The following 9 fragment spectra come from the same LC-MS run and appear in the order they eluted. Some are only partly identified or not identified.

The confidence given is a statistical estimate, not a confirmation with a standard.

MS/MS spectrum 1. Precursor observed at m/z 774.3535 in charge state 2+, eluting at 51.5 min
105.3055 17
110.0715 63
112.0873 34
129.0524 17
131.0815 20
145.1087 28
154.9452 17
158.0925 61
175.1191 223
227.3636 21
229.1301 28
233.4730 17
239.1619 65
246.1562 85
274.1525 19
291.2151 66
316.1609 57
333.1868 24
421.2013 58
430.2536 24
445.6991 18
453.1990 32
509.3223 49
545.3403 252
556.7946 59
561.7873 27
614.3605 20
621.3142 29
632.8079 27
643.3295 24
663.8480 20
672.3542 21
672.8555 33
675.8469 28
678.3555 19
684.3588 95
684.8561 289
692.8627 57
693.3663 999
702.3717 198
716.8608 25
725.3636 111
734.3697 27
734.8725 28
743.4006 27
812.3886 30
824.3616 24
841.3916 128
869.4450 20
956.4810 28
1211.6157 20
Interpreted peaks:
m/z 175.1191: y1 +R
m/z 246.1562: y2 +A
m/z 333.1868: y3 +S
m/z 545.3403: y5 +VI
m/z 274.1525: b1 +[iTRAQ4plex]-E
m/z 430.2536: b2 +R
m/z 158.0925: y1-NH3
m/z 229.1301: y2-NH3
m/z 316.1609: y3-NH3
m/z 743.4006: y7-CH4SO
m/z 643.3295: b5-H3PO4
m/z 453.1990: b7-H3PO4++
m/z 725.3636: precursor-H3PO4++
m/z 112.0873: imm R-NH3
m/z 145.1087: tag ion
Putative IDs:
#1 [iTRAQ4plex]-ERS[Phospho]GSM[Oxidation]DVISAR [tentative, 55%]
#2 [iTRAQ4plex]-ERSGS[Phospho]M[Oxidation]DVISAR [tentative, 45%]
Same sequence; the site is what is uncertain.
Protein match: Protein Shroom3 (Shroom3, Q9QXN0)

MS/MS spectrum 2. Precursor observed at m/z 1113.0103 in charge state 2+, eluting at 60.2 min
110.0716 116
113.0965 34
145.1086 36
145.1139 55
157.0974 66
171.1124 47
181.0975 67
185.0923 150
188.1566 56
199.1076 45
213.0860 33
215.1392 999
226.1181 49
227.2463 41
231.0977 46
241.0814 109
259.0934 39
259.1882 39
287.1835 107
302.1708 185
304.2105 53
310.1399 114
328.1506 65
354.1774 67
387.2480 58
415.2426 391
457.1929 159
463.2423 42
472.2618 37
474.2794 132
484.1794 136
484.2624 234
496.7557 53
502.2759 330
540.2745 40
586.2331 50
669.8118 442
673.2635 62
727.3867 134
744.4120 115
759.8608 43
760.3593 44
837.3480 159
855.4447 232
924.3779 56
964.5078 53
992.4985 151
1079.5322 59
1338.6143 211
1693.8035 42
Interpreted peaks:
m/z 215.1392: y2 +PV
m/z 302.1708: y3 +S
m/z 287.1835: b2 +[iTRAQ4plex]-AA
m/z 415.2426: b3 +Q
m/z 502.2759: b4 +S
m/z 727.3867: b6 +PQ
m/z 855.4447: b7 +Q
m/z 992.4985: b8 +H
m/z 1079.5322: b9 +S
m/z 1338.6143: b12 +SGD
m/z 669.8118: b12++
m/z 484.2624: b4-H2O
m/z 759.8608: b14-H2O++
m/z 259.1882: a2
m/z 387.2480: a3
m/z 474.2794: a4
m/z 964.5078: a8
m/z 157.0974: int. SP-CO
m/z 171.1124: int. PT-CO
m/z 181.0975: int. PT-H2O
m/z 185.0923: int. SP
m/z 199.1076: int. PT
m/z 213.0860: int. DP
m/z 226.1181: int. PQ
m/z 231.0977: int. TE
m/z 241.0814: int. EE-H2O
m/z 259.0934: int. EE
m/z 310.1399: int. PTE-H2O
m/z 328.1506: int. PTE
m/z 354.1774: int. PQQ
m/z 457.1929: int. PTEE
m/z 586.2331: int. PTEEE
m/z 673.2635: int. PTEEES
m/z 110.0716: imm H
m/z 145.1086: tag ion
m/z 760.3593: b14-H2O++ M+1
Putative IDs:
#1 [iTRAQ4plex]-AAQSPQQHSSGDPTEEESPV [confident, 99%]
Calculated monoisotopic mass: 2224.0002 Da
Matched intensity: 85%
Bonds covered: 10 of 19
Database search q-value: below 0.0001
Protein match: Monocarboxylate transporter 1 (Slc16a1, P53986)
Order not shown by the fragments: A1-A2, P5-Q6, S10-D12, P13-E17, P19-V20

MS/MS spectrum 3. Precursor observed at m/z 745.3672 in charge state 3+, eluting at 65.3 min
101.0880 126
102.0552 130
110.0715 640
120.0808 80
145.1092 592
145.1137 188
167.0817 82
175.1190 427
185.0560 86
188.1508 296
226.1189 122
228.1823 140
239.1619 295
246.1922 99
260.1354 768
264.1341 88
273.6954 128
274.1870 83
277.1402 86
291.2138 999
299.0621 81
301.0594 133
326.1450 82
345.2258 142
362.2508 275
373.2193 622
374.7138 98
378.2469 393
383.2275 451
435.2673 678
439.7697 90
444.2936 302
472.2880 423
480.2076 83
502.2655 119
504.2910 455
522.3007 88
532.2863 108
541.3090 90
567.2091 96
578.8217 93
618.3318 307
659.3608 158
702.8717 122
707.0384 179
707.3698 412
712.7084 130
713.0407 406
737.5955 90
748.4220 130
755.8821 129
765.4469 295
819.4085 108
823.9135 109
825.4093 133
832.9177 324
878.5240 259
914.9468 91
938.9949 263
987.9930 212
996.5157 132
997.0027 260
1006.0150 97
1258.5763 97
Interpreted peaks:
m/z 291.2138: y1 +K[iTRAQ4plex]
m/z 378.2469: y2 +S
m/z 435.2673: y3 +G
m/z 260.1354: b1 +[iTRAQ4plex]-D
m/z 373.2193: b2 +L
m/z 472.2880: b3 +V
m/z 765.4469: b5 +HR
m/z 383.2275: b5++
m/z 878.5240: b6 +L
m/z 439.7697: b6++
m/z 659.3608: b11++
m/z 702.8717: b12++ +S
m/z 274.1870: y1-NH3
m/z 504.2910: y4-H3PO4
m/z 618.3318: y5-H3PO4
m/z 819.4085: y7-H3PO4
m/z 1258.5763: y12-H3PO4
m/z 832.9177: y15-H3PO4++
m/z 938.9949: y17-H3PO4++
m/z 748.4220: b5-NH3
m/z 374.7138: b5-NH3++
m/z 345.2258: a2
m/z 444.2936: a3
m/z 712.7084: precursor-H3PO4+++
m/z 326.1450: int. PGGN
m/z 110.0715: imm H
m/z 145.1092: tag ion
Putative IDs:
#1 [iTRAQ4plex]-DLVHRLPGGNNSNNS[Phospho]GSK[iTRAQ4plex] [fairly confident, 95%]
Calculated monoisotopic mass: 2233.0844 Da
Matched intensity: 61%
Bonds covered: 10 of 17
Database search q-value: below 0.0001
Protein match: Catenin delta-2 (Ctnnd2, O35927)
Order not shown by the fragments: H4-R5, P7-N11, N13-S15

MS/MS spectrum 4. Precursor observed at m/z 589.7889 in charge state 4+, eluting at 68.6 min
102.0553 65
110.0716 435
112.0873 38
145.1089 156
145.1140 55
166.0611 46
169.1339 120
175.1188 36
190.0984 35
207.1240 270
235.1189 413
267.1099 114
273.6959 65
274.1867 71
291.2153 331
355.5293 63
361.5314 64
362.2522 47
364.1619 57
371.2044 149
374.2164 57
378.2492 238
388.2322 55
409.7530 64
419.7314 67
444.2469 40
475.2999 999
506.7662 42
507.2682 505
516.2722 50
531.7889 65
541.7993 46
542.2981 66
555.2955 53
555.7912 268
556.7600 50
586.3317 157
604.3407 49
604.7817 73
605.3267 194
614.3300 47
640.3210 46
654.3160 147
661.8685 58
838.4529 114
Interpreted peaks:
m/z 291.2153: y1 +K[iTRAQ4plex]
m/z 378.2492: y2 +S
m/z 475.2999: y3 +P
m/z 604.3407: y4 +E
m/z 371.2044: y5++ +H
m/z 838.4529: y6 +P
m/z 419.7314: y6++
m/z 274.1867: y1-NH3
m/z 586.3317: y4-H2O
m/z 444.2469: b6-H3PO4++
m/z 604.7817: b9-H3PO4++
m/z 654.3160: b10-H3PO4++
m/z 207.1240: int. PH-CO
m/z 235.1189: int. PH
m/z 267.1099: int. HE
m/z 364.1619: int. PHE
m/z 102.0553: imm E
m/z 110.0716: imm H
m/z 145.1089: tag ion
Putative IDs:
#1 [iTRAQ4plex]-ANSK[iTRAQ4plex]S[Phospho]EGS[Phospho]PVLPHEPSK[iTRAQ4plex] [tentative, 50%]
#2 [iTRAQ4plex]-ANS[Phospho]K[iTRAQ4plex]SEGS[Phospho]PVLPHEPSK[iTRAQ4plex] [tentative, 45%]
Same sequence; the site is what is uncertain.
Protein match: Traf2 and NCK-interacting protein kinase (Tnik, P83510)

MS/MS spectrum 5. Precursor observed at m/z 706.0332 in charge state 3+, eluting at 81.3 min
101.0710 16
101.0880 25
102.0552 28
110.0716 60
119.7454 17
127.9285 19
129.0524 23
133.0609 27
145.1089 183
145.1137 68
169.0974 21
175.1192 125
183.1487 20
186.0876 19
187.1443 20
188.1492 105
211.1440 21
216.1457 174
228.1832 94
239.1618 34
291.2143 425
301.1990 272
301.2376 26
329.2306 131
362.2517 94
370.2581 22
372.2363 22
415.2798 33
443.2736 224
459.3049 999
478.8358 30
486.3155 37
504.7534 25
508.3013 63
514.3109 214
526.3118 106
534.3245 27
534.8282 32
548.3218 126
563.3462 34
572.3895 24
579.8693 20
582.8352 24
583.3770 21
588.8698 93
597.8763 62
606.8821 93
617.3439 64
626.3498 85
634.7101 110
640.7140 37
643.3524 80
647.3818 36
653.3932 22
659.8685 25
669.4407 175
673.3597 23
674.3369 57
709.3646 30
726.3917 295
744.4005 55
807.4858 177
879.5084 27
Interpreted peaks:
m/z 291.2143: y1 +K[iTRAQ4plex]
m/z 362.2517: y2 +A
m/z 459.3049: y3 +P
m/z 572.3895: y4 +L
m/z 669.4407: y5 +P
m/z 216.1457: b1 +[iTRAQ4plex]-A
m/z 329.2306: b2 +L
m/z 443.2736: b3 +N
m/z 514.3109: b4 +A
m/z 643.3524: b5 +E
m/z 597.8763: y9-H3PO4++
m/z 726.3917: b6-H3PO4
m/z 548.3218: b8-H3PO4++
m/z 188.1492: a1
m/z 301.2376: a2
m/z 415.2798: a3
m/z 486.3155: a4
m/z 169.0974: int. PA
m/z 183.1487: int. PL-CO
m/z 186.0876: int. NA
m/z 211.1440: int. PL
m/z 370.2581: int. PK[iTRAQ4plex]
m/z 102.0552: imm E
m/z 145.1089: tag ion
Putative IDs:
#1 [iTRAQ4plex]-ALNAET[Phospho]PK[iTRAQ4plex]SS[Phospho]PLPAK[iTRAQ4plex] [leaning, 70%]
#2 [iTRAQ4plex]-ALNAETPK[iTRAQ4plex]S[Phospho]S[Phospho]PLPAK[iTRAQ4plex] [doubtful, 15%]
#3 [iTRAQ4plex]-ALNAET[Phospho]PK[iTRAQ4plex]S[Phospho]SPLPAK[iTRAQ4plex] [doubtful, 10%]
Same sequence; the site is what is uncertain.
Protein match: 7SK snRNA methylphosphate capping enzyme (Mepce, Q8K3A9)

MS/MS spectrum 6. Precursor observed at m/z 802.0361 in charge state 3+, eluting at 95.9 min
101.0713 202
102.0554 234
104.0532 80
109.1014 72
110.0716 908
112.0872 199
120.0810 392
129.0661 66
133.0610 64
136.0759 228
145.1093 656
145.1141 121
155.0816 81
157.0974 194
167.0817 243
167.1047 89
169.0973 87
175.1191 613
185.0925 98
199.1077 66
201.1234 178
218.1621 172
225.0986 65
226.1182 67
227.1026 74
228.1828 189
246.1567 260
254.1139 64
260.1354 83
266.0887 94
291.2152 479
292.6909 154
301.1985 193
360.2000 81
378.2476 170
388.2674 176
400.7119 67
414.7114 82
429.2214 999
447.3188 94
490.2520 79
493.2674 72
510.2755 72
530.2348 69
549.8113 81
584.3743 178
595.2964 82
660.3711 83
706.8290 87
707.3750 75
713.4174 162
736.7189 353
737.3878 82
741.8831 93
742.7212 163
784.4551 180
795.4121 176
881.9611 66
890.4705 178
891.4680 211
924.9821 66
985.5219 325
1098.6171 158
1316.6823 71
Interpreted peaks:
m/z 175.1191: y1 +R
m/z 447.3188: y2 +K[iTRAQ4plex]
m/z 584.3743: y3 +H
m/z 292.6909: y3++
m/z 713.4174: y4 +E
m/z 784.4551: y5 +A
m/z 985.5219: y7 +SN
m/z 493.2674: y7++
m/z 1098.6171: y8 +L
m/z 549.8113: y8++
m/z 1316.6823: y10 +SM
m/z 707.3750: y11++ +P
m/z 246.1567: b1 +[iTRAQ4plex]-T
m/z 360.2000: b2 +N
m/z 741.8831: y12-H3PO4++
m/z 890.4705: y15-H3PO4++
m/z 429.2214: b3-H3PO4
m/z 218.1621: a1
m/z 157.0974: int. PS-CO
m/z 167.0817: int. PS-H2O
m/z 185.0925: int. PS
m/z 201.1234: int. SI
m/z 102.0554: imm E
m/z 104.0532: imm M
m/z 110.0716: imm H
m/z 112.0872: imm R-NH3
m/z 145.1093: tag ion
Putative IDs:
#1 [iTRAQ4plex]-TNS[Phospho]PSIS[Phospho]PSMLSNAEHK[iTRAQ4plex]R [fairly confident, 90%]
#2 [iTRAQ4plex]-TNS[Phospho]PS[Phospho]ISPSMLSNAEHK[iTRAQ4plex]R [doubtful, 5%]
Same sequence; the site is what is uncertain.
Calculated monoisotopic mass: 2403.0899 Da
Matched intensity: 58%
Bonds covered: 11 of 17
Protein match: Ataxin-2 (Atxn2, O70305)
Order not shown by the fragments: S3-S7, S9-M10, S12-N13

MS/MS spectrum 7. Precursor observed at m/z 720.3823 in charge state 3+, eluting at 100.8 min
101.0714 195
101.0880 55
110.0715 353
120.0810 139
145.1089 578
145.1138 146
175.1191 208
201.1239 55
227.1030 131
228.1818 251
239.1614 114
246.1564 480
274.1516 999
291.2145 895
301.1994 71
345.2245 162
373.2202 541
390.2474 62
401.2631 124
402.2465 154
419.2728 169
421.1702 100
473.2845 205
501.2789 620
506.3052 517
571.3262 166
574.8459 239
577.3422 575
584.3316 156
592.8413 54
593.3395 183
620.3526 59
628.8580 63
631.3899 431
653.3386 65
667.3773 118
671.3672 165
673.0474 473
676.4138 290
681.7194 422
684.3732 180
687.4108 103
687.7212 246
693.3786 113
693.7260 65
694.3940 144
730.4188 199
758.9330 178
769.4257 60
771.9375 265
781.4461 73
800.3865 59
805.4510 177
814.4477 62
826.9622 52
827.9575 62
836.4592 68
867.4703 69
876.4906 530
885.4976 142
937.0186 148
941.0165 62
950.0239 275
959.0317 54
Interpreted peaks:
m/z 291.2145: y1 +K[iTRAQ4plex]
m/z 419.2728: y2 +Q
m/z 506.3052: y3 +S
m/z 577.3422: y4 +A
m/z 676.4138: y5 +V
m/z 805.4510: y6 +E
m/z 876.4906: y7 +A
m/z 574.8459: y8++ +K[iTRAQ4plex]
m/z 631.3899: y9++ +L
m/z 274.1516: b1 +[iTRAQ4plex]-E
m/z 373.2202: b2 +V
m/z 501.2789: b3 +Q
m/z 401.2631: y2-H2O
m/z 402.2465: y2-NH3
m/z 730.4188: y11-H3PO4++
m/z 800.3865: b6-H3PO4
m/z 593.3395: b8-H3PO4++
m/z 628.8580: b9-H3PO4++
m/z 693.3786: b10-H3PO4++
m/z 246.1564: a1
m/z 345.2245: a2
m/z 473.2845: a3
m/z 687.7212: precursor-H3PO4+++
m/z 101.0714: imm Q
m/z 145.1089: tag ion
Putative IDs:
#1 [iTRAQ4plex]-EVQTS[Phospho]ELK[iTRAQ4plex]AEVASQK[iTRAQ4plex] [fairly confident, 85%]
#2 [iTRAQ4plex]-EVQT[Phospho]SELK[iTRAQ4plex]AEVASQK[iTRAQ4plex] [doubtful, 10%]
Same sequence; the site is what is uncertain.
Calculated monoisotopic mass: 2158.1248 Da
Matched intensity: 62%
Bonds covered: 12 of 14
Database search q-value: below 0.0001
Protein match: Band 4.1-like protein 2 (Epb41l2, O70318)
Order not shown by the fragments: T4-E6

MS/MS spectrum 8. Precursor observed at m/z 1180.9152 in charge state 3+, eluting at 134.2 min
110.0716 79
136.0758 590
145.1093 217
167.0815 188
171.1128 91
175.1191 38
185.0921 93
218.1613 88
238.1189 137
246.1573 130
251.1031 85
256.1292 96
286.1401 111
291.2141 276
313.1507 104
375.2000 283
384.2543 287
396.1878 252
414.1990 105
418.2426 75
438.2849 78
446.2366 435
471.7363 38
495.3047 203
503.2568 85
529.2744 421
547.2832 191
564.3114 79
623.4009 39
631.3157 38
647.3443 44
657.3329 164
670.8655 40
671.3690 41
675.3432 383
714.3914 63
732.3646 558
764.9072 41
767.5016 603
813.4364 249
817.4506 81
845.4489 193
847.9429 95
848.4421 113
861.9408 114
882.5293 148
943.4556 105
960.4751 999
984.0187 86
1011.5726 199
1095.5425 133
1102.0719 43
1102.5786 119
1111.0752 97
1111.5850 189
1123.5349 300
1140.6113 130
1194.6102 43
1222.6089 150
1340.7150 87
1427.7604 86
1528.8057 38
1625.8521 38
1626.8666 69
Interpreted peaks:
m/z 291.2141: y1 +K[iTRAQ4plex]
m/z 438.2849: y2 +F
m/z 495.3047: y3 +G
m/z 767.5016: y4 +K[iTRAQ4plex]
m/z 384.2543: y4++
m/z 882.5293: y5 +D
m/z 1011.5726: y6 +E
m/z 1140.6113: y7 +E
m/z 670.8655: y9++ +SL
m/z 1427.7604: y10 +S
m/z 714.3914: y10++
m/z 1528.8057: y11 +T
m/z 764.9072: y11++
m/z 1625.8521: y12 +P
m/z 813.4364: y12++
m/z 246.1573: b1 +[iTRAQ4plex]-T
m/z 375.2000: b2 +E
m/z 446.2366: b3 +A
m/z 547.2832: b4 +T
m/z 675.3432: b5 +Q
m/z 732.3646: b6 +G
m/z 845.4489: b7 +L
m/z 960.4751: b8 +D
m/z 1123.5349: b9 +Y
m/z 1222.6089: b10 +V
m/z 847.9429: y13-H3PO4++
m/z 1111.0752: y19-H3PO4++
m/z 529.2744: b4-H2O
m/z 657.3329: b5-H2O
m/z 943.4556: b8-NH3
m/z 218.1613: a1
m/z 418.2426: a3
m/z 647.3443: a5
m/z 817.4506: a7
m/z 1095.5425: a9
m/z 1194.6102: a10
m/z 167.0815: int. PS-H2O
m/z 171.1128: int. GL
m/z 185.0921: int. PS
m/z 238.1189: int. PSA-H2O
m/z 256.1292: int. PSA
m/z 286.1401: int. GLD
m/z 313.1507: int. PSAG
m/z 414.1990: int. QGLD
m/z 136.0758: imm Y
m/z 145.1093: tag ion
m/z 671.3690: y9++ M+1
m/z 848.4421: y13-H3PO4++ M+1
m/z 1111.5850: y19-H3PO4++ M+1
m/z 1626.8666: y12 M+1
Putative IDs:
#1 [iTRAQ4plex]-TEATQGLDYVPSAGTIS[Phospho]PTSSLEEDK[iTRAQ4plex]GFK[iTRAQ4plex] [fairly confident, 90%]
#2 [iTRAQ4plex]-TEATQGLDYVPS[Phospho]AGTISPTSSLEEDK[iTRAQ4plex]GFK[iTRAQ4plex] [doubtful, 5%]
Same sequence; the site is what is uncertain.
Calculated monoisotopic mass: 3539.7286 Da
Matched intensity: 89%
Bonds covered: 21 of 28
Protein match: Microtubule-associated protein 1A (Map1a, Q9QYR6)
Order not shown by the fragments: P11-S17, S21-L22

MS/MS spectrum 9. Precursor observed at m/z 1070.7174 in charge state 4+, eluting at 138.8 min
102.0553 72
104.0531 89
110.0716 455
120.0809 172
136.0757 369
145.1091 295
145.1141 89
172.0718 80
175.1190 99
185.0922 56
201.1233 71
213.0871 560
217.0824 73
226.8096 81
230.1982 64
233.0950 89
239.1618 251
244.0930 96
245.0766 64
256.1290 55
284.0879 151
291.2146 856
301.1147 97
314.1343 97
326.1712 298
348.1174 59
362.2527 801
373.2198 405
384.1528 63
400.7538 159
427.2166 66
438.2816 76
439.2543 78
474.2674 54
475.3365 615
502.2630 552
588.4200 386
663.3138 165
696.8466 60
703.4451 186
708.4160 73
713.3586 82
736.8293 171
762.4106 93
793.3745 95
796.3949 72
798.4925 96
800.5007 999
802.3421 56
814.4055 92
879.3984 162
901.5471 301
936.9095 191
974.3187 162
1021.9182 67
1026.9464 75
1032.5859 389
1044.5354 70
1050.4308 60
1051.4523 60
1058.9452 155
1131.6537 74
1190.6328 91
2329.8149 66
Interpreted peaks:
m/z 291.2146: y1 +K[iTRAQ4plex]
m/z 362.2527: y2 +A
m/z 475.3365: y3 +L
m/z 588.4200: y4 +I
m/z 703.4451: y5 +D
m/z 800.5007: y6 +P
m/z 400.7538: y6++
m/z 901.5471: y7 +T
m/z 1032.5859: y8 +M
m/z 1131.6537: y9 +V
m/z 373.2198: b2 +[iTRAQ4plex]-ID
m/z 502.2630: b3 +E
m/z 713.3586: b5 +PN
m/z 814.4055: b6 +T
m/z 663.3138: b10++
m/z 736.8293: b11++ +M[Oxidation]
m/z 793.3745: b12++ +I
m/z 879.3984: b14++ +GD
m/z 936.9095: b15++ +D
m/z 1058.9452: b17++ +ED
m/z 796.3949: b6-H2O
m/z 1050.4308: b17-NH3++
m/z 230.1982: a1
m/z 474.2674: a3
m/z 172.0718: int. GN
m/z 185.0922: int. PD-CO
m/z 213.0871: int. PD
m/z 217.0824: int. SE
m/z 233.0950: int. MT
m/z 244.0930: int. NE
m/z 245.0766: int. DE
m/z 301.1147: int. EGN
m/z 314.1343: int. TPD
m/z 326.1712: int. PDI
m/z 427.2166: int. TPDI
m/z 439.2543: int. PDIL
m/z 102.0553: imm E
m/z 104.0531: imm M
m/z 110.0716: imm H
m/z 136.0757: imm Y
m/z 145.1091: tag ion
Putative IDs:
#1 [iTRAQ4plex]-IDEPNTPYHNM[Oxidation]IGDDEDAY[Phospho]SDSEGNEVMTPDILAK[iTRAQ4plex] [tentative, 45%]
#2 [iTRAQ4plex]-IDEPNTPYHNM[Oxidation]IGDDEDAYS[Phospho]DSEGNEVMTPDILAK[iTRAQ4plex] [doubtful, 30%]
#3 [iTRAQ4plex]-IDEPNTPYHNM[Oxidation]IGDDEDAYSDS[Phospho]EGNEVMTPDILAK[iTRAQ4plex] [doubtful, 25%]
Same sequence; the site is what is uncertain.

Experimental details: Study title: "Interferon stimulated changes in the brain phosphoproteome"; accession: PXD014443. Sample: Mus musculus. Sample conditions: material: primary astrocytes; extract: singly phosphorylated peptides; fraction: 2. enzyme=trypsin. The peptides were measured on Q Exactive.